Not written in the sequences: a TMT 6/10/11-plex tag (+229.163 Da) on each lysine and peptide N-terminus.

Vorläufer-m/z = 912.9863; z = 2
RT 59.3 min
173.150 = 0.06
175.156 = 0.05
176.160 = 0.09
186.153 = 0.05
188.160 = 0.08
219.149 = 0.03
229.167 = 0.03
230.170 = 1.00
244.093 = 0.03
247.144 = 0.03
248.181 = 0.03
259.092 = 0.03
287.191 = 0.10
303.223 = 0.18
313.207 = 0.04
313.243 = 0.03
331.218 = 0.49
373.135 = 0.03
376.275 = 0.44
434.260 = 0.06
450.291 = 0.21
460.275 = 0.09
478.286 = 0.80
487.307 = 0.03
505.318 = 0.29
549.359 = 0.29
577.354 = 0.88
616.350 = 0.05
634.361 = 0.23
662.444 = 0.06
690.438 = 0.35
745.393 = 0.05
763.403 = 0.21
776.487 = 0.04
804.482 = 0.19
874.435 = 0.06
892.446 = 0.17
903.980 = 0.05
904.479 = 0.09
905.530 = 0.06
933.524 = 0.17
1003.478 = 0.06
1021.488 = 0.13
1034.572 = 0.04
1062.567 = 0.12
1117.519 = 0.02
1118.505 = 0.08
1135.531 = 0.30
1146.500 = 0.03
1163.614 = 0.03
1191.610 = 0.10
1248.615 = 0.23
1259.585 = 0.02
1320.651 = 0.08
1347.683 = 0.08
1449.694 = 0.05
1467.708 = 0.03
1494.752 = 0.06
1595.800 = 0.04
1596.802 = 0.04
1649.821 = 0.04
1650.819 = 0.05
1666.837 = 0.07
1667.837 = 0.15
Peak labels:
y1 +K: 376.275
y2 +E: 505.318
y3 +E: 634.361
y4 +E: 763.403
y5 +E: 892.446
y6 +E: 1021.488
y7 +N: 1135.531
y8 +I: 1248.615
y9 +V: 1347.683
y10 +F: 1494.752
b1 +T: 331.218
b2 +F: 478.286
b3 +V: 577.354
b4 +I: 690.438
b5 +N: 804.482
b6 +E: 933.524
b7 +E: 1062.567
b8 +E: 1191.610
b9 +E: 1320.651
b10 +E: 1449.694
y2-H2O: 487.307
y3-H2O: 616.350
y4-H2O: 745.393
y5-H2O: 874.435
y6-H2O: 1003.478
y7-H2O: 1117.519
y7-NH3: 1118.505
b2-H2O: 460.275
a1: 303.223
a2: 450.291
a3: 549.359
a4: 662.444
a5: 776.487
a6: 905.530
a7: 1034.572
a8: 1163.614
prec-H2O^2: 903.980
prec-NH3^2: 904.479
int. FV-CO: 219.149
int. NE: 244.093
int. FV: 247.144
int. EE: 259.092
int. NEE: 373.135
tag ion: 230.170
Candidate sequences:
1. TFVINEEEEEK, 99%
Modifications: only the fixed ones; Elemental formula: C75[13C]8H131N15[15N]2O28; Monoisotopic mass: 1823.9559 Da; Error: +1.2 ppm; Explained intensity: 88%; Backbone bonds with an ion: 10 of 10; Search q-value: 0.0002; Taxon: Drosophila melanogaster

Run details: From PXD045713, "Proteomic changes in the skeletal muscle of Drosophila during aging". The sample material stems from Drosophila melanogaster. Conditions of this sample: run type: fraction series; strain: w1118; material: thorax (skeletal muscle), male; mixed conditions: age 1 week and 8 weeks; fraction: 8. Proteins were digested with trypsin. The instrument was Orbitrap Fusion, and the fragmentation method was HCD.